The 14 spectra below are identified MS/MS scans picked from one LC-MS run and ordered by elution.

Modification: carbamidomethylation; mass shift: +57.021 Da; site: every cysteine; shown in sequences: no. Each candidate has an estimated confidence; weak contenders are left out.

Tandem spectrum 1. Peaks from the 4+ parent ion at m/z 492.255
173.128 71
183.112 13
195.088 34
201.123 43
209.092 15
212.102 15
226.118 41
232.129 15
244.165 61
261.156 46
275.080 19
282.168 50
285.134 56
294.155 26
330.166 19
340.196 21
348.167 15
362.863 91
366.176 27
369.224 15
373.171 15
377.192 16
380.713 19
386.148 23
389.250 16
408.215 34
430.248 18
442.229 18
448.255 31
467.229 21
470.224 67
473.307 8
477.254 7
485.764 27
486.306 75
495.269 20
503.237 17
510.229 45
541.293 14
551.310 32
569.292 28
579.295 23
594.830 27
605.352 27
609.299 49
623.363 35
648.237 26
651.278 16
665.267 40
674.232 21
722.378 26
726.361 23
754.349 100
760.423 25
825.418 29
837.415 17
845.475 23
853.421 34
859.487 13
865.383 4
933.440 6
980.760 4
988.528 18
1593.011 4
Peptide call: NCKFDISIEVHHPNKK, probability 99%
Fragment annotation:
486.31 y4
665.27 b5
623.36 y5
551.31 y9²⁺
366.18 internal EVH
485.76 y8-H2O²⁺
594.83 y10²⁺
648.24 b5-NH3
760.42 y6
386.15 b3-NH3
340.20 internal PNK
330.17 internal SIE
275.08 b2
380.71 y6²⁺
988.53 y8
430.25 y7²⁺
503.24 internal EVHH
389.25 y3
348.17 internal EVH-H2O
859.49 y7
477.25 internal HPNK
865.38 b7

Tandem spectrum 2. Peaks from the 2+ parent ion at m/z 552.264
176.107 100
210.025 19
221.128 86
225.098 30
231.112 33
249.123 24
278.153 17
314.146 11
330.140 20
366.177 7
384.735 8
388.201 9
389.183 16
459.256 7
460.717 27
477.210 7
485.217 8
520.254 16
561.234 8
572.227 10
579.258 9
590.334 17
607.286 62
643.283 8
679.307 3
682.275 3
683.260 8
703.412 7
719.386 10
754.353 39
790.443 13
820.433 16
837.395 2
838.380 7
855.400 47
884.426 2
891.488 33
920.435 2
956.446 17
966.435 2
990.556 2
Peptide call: FTTFSNQMK, probability 99%
Fragment annotation:
221.13 a2
607.29 y5
855.40 y7
754.35 y6
231.11 b2-H2O
249.12 b2
330.14 internal SNQ
956.45 y8
278.15 y2
389.18 y3-NH3
520.25 y4
388.20 y3-H2O
477.21 internal FSNQ
838.38 y7-NH3
837.40 y7-H2O

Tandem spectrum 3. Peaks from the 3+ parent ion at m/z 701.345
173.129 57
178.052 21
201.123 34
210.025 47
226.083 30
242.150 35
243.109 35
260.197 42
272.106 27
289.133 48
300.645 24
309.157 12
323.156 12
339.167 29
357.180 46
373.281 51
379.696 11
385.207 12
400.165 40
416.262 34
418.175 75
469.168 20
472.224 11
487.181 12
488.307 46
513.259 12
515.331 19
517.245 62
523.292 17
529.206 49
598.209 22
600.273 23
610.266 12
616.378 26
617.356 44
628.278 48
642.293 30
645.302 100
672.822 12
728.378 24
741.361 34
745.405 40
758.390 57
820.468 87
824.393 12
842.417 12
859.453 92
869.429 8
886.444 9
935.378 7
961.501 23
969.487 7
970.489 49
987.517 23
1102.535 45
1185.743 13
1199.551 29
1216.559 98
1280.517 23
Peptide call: CKEVQLQNDQNQEDLLK, probability 99%
Fragment annotation:
645.30 b5
859.45 y7
418.18 b3
517.25 b4
758.39 b6
373.28 y3
970.49 y8-NH3
628.28 b5-NH3
289.13 b2
488.31 y4
1102.54 y9
617.36 y5
260.20 y2
400.17 b3-H2O
745.41 y6
243.11 internal QN
242.15 internal QL
741.36 b6-NH3
1199.55 y10-NH3
272.11 b2-NH3
728.38 y6-NH3
600.27 y10-NH3²⁺
987.52 y8
323.16 b5²⁺
672.82 y11²⁺
487.18 internal NQED
842.42 y7-NH3
379.70 b6²⁺
886.44 b7
869.43 b7-NH3

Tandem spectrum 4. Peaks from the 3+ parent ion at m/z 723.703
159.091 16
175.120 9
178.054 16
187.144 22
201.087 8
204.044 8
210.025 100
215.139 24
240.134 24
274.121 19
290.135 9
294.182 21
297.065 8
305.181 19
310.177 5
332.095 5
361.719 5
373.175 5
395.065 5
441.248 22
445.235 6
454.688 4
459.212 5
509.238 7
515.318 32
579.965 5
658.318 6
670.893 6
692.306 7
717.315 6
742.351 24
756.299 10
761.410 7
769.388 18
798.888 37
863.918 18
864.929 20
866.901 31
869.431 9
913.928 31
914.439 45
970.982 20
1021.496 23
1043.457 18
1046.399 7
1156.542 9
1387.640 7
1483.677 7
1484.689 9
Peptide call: KTITELGGGGGTRGDGVGDFFK, probability 90%
Fragment annotation:
798.89 y17²⁺
913.93 y19²⁺
742.35 y16²⁺
441.25 y3
294.18 y2
864.93 b19²⁺
769.39 y7
1484.69 y16 isotope
1483.68 y16

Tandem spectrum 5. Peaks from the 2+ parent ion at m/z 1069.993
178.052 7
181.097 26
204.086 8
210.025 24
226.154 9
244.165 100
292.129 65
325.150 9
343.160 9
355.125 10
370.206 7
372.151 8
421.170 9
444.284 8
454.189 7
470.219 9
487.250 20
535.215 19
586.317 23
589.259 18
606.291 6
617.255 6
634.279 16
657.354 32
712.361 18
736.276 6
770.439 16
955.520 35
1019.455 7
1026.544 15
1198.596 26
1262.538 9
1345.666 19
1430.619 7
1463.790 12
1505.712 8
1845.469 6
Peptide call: YQENVCFGDAGGALAVQDPK, probability 99%
Fragment annotation:
244.17 y2
292.13 b2
955.52 y10
657.35 y6
1198.60 y13
586.32 y5
487.25 y4
1345.67 y14
535.22 b4
634.28 b5
770.44 y7
1026.54 y11
226.15 y2-H2O
421.17 b3
325.15 internal ENV-H2O
343.16 internal ENV
470.22 y4-NH3
372.15 internal QEN
1505.71 y15
617.26 b5-NH3

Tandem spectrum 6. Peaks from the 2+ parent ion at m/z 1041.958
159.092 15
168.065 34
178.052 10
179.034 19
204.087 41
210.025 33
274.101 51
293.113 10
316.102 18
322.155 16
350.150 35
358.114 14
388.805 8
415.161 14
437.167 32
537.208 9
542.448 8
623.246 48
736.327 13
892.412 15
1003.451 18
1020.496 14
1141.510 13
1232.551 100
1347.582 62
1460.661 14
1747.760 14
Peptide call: SGEYWIDPDQGCTQDAIK, probability 90%
Fragment annotation:
1232.55 y11
1347.58 y12
274.10 b3
623.25 b5
350.15 internal YW
437.17 b4
1003.45 y9-NH3
322.16 internal YW-CO
159.09 imm W
892.41 y8
1460.66 y13
1020.50 y9
736.33 b6
293.11 internal EY

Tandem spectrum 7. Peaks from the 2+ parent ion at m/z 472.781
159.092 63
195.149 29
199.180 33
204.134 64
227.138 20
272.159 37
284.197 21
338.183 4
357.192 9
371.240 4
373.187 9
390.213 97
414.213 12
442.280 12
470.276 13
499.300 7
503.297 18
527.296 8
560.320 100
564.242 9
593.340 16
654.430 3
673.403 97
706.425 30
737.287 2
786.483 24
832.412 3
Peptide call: SAILGLWGK, probability 99%
Fragment annotation:
560.32 y5
673.40 y6
390.21 y3
204.13 y2
159.09 imm W
272.16 b3
786.48 y7
284.20 internal ILG
503.30 y4
470.28 internal LGLW
414.21 internal GLWG
357.19 internal GLW
373.19 y3-NH3

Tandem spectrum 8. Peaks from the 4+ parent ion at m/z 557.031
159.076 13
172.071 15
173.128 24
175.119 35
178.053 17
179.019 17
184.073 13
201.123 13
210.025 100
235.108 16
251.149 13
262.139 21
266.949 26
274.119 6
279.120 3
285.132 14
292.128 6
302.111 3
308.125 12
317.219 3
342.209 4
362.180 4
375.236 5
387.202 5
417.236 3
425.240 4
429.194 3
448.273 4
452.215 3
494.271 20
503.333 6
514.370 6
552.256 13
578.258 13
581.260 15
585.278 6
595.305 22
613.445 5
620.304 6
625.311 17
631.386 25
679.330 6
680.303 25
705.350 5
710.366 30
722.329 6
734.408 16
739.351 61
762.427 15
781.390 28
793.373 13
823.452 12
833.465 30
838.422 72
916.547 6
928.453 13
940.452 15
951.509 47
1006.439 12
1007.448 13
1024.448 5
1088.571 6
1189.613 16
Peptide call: LSGYFHTMVTHLVNMGYVR, probability 99%
Fragment annotation:
838.42 y7
739.35 y6
951.51 y8
175.12 y1
710.37 y12²⁺
173.13 a2
595.31 y10²⁺
494.27 y4
625.31 y5
1189.61 y10
201.12 b2
308.13 internal SGY
1088.57 y9
722.33 y6-NH3

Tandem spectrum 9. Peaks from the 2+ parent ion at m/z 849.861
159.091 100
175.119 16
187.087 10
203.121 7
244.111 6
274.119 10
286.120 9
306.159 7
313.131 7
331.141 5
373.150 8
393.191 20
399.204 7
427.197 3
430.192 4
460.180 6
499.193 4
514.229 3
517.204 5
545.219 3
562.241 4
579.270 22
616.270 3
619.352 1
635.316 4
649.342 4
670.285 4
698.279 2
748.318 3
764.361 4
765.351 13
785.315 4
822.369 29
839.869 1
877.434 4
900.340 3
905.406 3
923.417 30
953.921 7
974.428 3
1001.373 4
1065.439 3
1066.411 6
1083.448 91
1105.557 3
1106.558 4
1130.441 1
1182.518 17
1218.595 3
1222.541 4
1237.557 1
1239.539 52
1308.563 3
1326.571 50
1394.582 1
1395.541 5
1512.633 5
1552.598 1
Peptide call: GEWSGVCTGWWSMR, probability 99%
Fragment annotation:
159.09 imm W
1083.45 y8
1239.54 y10
1326.57 y11
923.42 y7
822.37 y6
579.27 y4
393.19 y3
1182.52 y9
175.12 y1
765.35 y5
274.12 internal WS
373.15 b3
313.13 internal WSG-H2O
306.16 y2
460.18 b4
331.14 internal WSG
517.20 b5
562.24 y4-NH3
499.19 b5-H2O
616.27 b6
905.41 y7-H2O
1065.44 y8-H2O
748.32 y5-NH3
1308.56 y11-H2O

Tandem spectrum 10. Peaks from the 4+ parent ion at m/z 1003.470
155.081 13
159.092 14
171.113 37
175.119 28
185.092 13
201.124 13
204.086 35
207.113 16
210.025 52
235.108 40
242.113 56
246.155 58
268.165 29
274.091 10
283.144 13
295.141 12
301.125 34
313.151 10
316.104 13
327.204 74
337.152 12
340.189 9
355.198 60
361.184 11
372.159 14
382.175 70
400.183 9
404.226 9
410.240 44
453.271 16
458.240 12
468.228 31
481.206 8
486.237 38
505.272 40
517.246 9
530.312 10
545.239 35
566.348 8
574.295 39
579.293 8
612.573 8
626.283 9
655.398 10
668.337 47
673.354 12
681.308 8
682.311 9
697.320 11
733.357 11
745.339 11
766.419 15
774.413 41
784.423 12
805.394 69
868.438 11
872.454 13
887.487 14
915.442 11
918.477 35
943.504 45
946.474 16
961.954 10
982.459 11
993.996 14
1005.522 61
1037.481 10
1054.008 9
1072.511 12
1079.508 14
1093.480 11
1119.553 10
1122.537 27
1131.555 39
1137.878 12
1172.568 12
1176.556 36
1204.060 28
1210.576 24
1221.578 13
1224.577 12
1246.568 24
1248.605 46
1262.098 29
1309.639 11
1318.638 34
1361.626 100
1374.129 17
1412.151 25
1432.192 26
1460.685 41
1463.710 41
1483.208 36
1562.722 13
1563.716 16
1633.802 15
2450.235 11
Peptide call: SPGLMPTNSYTVQLDYHTDWAGLSQGWSLHYTTQR, probability 99%
Fragment annotation:
327.20 a4
805.39 y6
1005.52 y8
355.20 b4
242.11 b3
668.34 y5
1248.61 b12
1463.71 y12
505.27 y4
486.24 b5
918.48 y7
468.23 b5-H2O
268.17 internal PGL
1204.06 y20²⁺
175.12 y1
1122.54 y19²⁺
1563.72 y26²⁺
1633.80 y14
159.09 imm W
185.09 b2
295.14 internal PTN-H2O
458.24 a5
313.15 internal PTN
1054.01 y18²⁺
400.18 internal PTNS
404.23 y3

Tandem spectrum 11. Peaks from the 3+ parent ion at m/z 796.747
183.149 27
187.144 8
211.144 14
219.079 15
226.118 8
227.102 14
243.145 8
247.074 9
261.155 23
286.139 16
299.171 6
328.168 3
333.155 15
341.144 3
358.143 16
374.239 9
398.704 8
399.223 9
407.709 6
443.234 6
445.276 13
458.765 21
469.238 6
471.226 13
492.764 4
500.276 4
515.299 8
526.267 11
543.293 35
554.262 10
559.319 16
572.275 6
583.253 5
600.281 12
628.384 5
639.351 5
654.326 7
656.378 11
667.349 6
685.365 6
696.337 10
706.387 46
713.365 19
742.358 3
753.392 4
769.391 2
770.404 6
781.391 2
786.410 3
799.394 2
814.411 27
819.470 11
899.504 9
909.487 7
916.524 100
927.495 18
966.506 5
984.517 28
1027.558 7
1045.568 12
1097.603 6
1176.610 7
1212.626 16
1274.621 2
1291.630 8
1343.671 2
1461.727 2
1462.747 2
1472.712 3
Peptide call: KNPEMITIGIDMEPIFNAINK, probability 99%
Fragment annotation:
916.52 y8
706.39 y6
543.29 internal PIFNA
984.52 b9
814.41 b7
183.15 internal PI-CO
261.16 y2
458.77 y8²⁺
713.37 b6
927.50 b8
559.32 y5
1212.63 b11
358.14 internal PEM
286.14 internal GID
333.16 internal FNA
219.08 internal DM-CO
227.10 internal PE
211.14 internal PI
471.23 internal PEMI
445.28 y4
1045.57 y9
600.28 b5
819.47 y7
656.38 internal PIFNAI
696.34 b6-NH3
899.50 y8-NH3
374.24 y3
247.07 internal DM
399.22 internal IGID
243.15 b2
1291.63 y11
226.12 b2-NH3
398.70 b7-H2O²⁺
1027.56 y9-H2O
909.49 b8-H2O
1176.61 y10
1097.60 b10
407.71 b7²⁺
685.37 a6
572.28 internal PEMIT
299.17 internal NAI
469.24 b4
966.51 b9-H2O
583.25 b5-NH3
492.76 b9²⁺
1472.71 b13
341.14 internal NPE
1461.73 y13
1343.67 b12

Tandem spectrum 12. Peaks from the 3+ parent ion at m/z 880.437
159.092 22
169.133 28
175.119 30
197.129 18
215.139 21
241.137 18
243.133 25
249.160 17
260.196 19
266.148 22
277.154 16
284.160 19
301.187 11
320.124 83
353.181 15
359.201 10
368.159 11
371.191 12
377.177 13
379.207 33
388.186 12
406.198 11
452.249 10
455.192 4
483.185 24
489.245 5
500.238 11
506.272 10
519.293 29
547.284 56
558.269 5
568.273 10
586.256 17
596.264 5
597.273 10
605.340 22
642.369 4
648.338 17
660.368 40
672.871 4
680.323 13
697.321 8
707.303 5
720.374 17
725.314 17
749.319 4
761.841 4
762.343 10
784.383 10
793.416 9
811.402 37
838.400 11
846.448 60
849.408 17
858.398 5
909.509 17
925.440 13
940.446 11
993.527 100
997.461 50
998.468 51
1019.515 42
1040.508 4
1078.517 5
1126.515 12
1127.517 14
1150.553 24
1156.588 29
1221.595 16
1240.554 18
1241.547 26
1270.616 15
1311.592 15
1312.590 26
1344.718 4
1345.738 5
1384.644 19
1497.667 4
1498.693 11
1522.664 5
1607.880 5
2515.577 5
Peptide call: IEDSFSLKEQLQAMGLEDVFSPR, probability 90%
Fragment annotation:
1019.52 y9
175.12 y1
243.13 b2
1150.55 y10
605.34 y5
215.14 a2
849.41 y7
720.37 y6
1221.60 y11
506.27 y4
359.20 y3
489.25 y4-NH3

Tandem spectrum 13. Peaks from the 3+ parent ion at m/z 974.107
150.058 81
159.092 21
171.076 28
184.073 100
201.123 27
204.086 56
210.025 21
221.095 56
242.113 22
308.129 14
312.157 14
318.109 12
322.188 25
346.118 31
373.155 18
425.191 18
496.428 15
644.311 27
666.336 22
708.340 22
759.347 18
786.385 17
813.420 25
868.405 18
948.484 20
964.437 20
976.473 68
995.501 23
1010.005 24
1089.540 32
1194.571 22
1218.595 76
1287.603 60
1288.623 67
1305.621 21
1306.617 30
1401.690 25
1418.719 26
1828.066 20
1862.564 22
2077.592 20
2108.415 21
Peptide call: GALTWHFYLESIGTMTNLNCAMTSAM, probability 90%
Fragment annotation:
150.06 y1
1218.60 b10
976.47 b8
1287.60 b11-H2O
221.10 y2
1089.54 b9
346.12 internal NCA
1306.62 b11 isotope
644.31 b11-H2O²⁺
201.12 internal SI
1418.72 b12
813.42 b7
1010.01 b18-NH3²⁺
666.34 b6
1305.62 b11
159.09 imm W
425.19 internal TWH
308.13 y3

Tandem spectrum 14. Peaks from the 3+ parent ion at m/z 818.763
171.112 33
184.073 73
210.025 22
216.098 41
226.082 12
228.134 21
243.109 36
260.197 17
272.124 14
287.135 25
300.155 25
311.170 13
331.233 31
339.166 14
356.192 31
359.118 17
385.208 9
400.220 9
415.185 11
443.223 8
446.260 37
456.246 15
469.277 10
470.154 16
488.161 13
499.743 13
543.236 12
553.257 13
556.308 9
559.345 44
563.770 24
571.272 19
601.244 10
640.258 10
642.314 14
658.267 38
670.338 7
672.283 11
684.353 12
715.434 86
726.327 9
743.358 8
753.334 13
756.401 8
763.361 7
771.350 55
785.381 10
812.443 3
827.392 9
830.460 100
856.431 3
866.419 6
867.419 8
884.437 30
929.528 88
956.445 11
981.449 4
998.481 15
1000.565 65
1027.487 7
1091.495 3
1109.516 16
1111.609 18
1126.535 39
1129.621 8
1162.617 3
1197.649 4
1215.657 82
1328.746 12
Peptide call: VAEDQDILNQISQAVDGVLDALK, probability 99%
Fragment annotation:
830.46 y8
929.53 y9
715.43 y7
1215.66 y12
1000.57 y10
771.35 b7
559.35 y5
216.10 internal SQ
1126.54 b10
658.27 b6
446.26 y4
243.11 internal NQ
171.11 b2
331.23 y3
356.19 internal LNQ
884.44 b8
287.14 internal SQA
300.16 b3
228.13 internal LN
359.12 internal DQD
260.20 y2
1109.52 b10-NH3
456.25 internal DILN
998.48 b9
272.12 internal VDG
753.33 b7-H2O
488.16 internal EDQD
543.24 b5
1328.75 y13
415.19 b4
640.26 b6-H2O
469.28 internal ILNQ
556.31 y11-NH3²⁺
385.21 internal DGVL
400.22 internal ISQA
443.22 internal NQIS
743.36 a7
866.42 b8-H2O
981.45 b9-NH3
1197.65 y12-H2O
812.44 y8-H2O

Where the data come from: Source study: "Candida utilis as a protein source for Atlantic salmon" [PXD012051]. Sample from Salmo salar. enzyme=trypsin. Mass spectrometer: Q Exactive.